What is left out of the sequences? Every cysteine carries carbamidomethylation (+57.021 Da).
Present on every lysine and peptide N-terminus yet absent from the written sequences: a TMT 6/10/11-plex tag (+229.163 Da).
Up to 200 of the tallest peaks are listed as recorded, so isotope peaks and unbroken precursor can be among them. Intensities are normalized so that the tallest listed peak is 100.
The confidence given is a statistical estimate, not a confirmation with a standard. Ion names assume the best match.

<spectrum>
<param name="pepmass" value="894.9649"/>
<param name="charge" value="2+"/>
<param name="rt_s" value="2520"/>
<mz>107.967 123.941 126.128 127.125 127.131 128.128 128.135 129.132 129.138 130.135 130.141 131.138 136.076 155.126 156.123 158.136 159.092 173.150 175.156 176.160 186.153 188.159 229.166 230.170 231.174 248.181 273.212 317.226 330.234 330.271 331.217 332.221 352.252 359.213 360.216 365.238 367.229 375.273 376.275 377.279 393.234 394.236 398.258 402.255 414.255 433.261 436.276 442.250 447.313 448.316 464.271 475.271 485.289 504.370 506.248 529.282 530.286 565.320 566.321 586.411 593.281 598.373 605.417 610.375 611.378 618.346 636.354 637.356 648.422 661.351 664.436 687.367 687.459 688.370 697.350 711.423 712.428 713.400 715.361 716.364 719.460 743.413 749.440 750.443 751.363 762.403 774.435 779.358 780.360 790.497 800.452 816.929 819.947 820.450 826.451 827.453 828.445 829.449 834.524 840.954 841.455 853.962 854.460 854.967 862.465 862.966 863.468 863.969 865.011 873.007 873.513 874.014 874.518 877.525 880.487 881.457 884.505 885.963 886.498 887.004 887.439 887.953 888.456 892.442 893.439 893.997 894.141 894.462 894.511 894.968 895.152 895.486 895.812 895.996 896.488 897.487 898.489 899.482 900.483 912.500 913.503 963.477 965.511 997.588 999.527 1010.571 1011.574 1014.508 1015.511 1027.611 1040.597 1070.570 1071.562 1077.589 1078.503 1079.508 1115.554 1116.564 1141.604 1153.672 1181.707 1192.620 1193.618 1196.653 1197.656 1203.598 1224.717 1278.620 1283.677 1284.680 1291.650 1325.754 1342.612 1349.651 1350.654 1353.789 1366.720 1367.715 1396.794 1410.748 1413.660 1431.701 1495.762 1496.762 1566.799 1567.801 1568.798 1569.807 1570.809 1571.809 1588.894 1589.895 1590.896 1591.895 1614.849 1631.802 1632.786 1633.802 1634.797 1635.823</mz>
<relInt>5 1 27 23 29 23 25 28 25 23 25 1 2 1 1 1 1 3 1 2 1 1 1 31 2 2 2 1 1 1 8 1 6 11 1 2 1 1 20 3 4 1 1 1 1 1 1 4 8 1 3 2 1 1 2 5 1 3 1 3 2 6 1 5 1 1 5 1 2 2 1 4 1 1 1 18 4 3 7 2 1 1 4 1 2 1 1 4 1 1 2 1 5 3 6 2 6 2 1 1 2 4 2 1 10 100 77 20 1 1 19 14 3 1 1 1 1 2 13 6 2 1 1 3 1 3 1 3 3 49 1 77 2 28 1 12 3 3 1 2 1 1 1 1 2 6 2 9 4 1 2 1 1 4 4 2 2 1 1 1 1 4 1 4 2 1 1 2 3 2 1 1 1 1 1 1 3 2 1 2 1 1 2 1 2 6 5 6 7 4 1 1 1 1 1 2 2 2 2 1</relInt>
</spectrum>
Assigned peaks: {"376.275": "y1", "447.313": "y2", "610.375": "y3", "711.423": "y4", "826.451": "y5", "897.487": "y6", "1010.571": "y7", "1196.653": "y8", "1283.677": "y9", "359.213": "b1", "506.248": "b2", "593.281": "b3", "779.358": "b4", "892.442": "b5", "963.477": "b6", "1078.503": "b7", "1342.612": "b9", "1413.660": "b10", "1366.720": "y10-CH4SO", "442.250": "b2-CH4SO", "529.282": "b3-CH4SO", "715.361": "b4-CH4SO", "828.445": "b5-CH4SO", "899.482": "b6-CH4SO", "1014.508": "b7-CH4SO", "1115.554": "b8-CH4SO", "1278.620": "b9-CH4SO", "1349.651": "b10-CH4SO", "331.217": "a1", "751.363": "a4", "862.966": "precursor-CH4SO^2+", "885.963": "precursor-H2O^2+", "894.968": "precursor^2+", "136.076": "Y immonium", "159.092": "W immonium", "230.170": "cleaved tag", "126.128": "reporter ion", "127.125": "reporter ion", "127.131": "reporter ion", "128.128": "reporter ion", "128.135": "reporter ion", "129.132": "reporter ion", "129.138": "reporter ion", "130.135": "reporter ion", "130.141": "reporter ion", "131.138": "reporter ion", "231.174": "cleaved tag isotope", "332.221": "a1 isotope", "360.216": "b1 isotope", "377.279": "y1 isotope", "448.316": "y2 isotope", "530.286": "b3-CH4SO isotope", "611.378": "y3 isotope", "712.428": "y4 isotope", "716.364": "b4-CH4SO isotope", "780.360": "b4 isotope", "827.453": "y5 isotope", "829.449": "b5-CH4SO isotope", "863.468": "precursor-CH4SO^2+ isotope", "863.969": "precursor-CH4SO^2+ 2nd isotope", "893.439": "b5 isotope", "898.489": "y6 isotope", "900.483": "b6-CH4SO isotope", "1011.574": "y7 isotope", "1015.511": "b7-CH4SO isotope", "1079.508": "b7 isotope", "1116.564": "b8-CH4SO isotope", "1197.656": "y8 isotope", "1284.680": "y9 isotope", "1350.654": "b10-CH4SO isotope", "1367.715": "y10-CH4SO isotope"}
Rank 1: EM[Oxidation]SWIADTYAK
Confidence: 0.99
Calculated mass: 1787.9170 Da | Mass error: -1.0 ppm | Explained intensity: 65% | Bond coverage: 10 of 10 | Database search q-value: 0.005 | Protein match: glutamate dehydrogenase [NAD(P)(+)] (G3M5H4) | Residues: 237-247 | Observed mass: 1787.915 Da

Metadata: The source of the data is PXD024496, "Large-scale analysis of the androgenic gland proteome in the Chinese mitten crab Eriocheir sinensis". Taxonomy: Eriocheir sinensis. Proteome profiling of the androgenic gland of the Chinese mitten crab, part of a genome project that combined multiple omics to study sexual development. Androgenic gland samples from three crabs were analysed with no experimental groups. Conditions of this sample: material: androgenic gland. The protein sample was treated with trypsin for digestion. Acquisition details: instrument Q Exactive HF, fragmentation HCD.